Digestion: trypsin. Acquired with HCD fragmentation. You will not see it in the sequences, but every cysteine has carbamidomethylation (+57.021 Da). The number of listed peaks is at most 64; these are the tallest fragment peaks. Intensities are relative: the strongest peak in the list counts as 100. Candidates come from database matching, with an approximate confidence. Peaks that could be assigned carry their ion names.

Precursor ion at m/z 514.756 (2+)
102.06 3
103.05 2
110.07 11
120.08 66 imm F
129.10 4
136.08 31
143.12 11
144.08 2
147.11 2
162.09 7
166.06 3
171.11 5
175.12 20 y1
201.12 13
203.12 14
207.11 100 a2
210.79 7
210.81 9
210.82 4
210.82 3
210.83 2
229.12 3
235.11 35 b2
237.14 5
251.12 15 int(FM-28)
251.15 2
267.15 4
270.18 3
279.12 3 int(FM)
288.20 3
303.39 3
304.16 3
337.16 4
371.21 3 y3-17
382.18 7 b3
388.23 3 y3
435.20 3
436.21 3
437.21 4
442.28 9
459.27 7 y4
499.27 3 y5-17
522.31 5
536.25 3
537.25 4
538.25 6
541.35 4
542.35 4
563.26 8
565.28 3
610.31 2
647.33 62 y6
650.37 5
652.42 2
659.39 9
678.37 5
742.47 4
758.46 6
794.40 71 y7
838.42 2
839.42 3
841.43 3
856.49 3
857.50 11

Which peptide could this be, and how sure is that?
* SFFMGANVR [95%]

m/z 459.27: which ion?
The peak at m/z 459.27 is the ion y4, which here means the last 4 residues (ANVR), charge 1+.

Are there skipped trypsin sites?
No.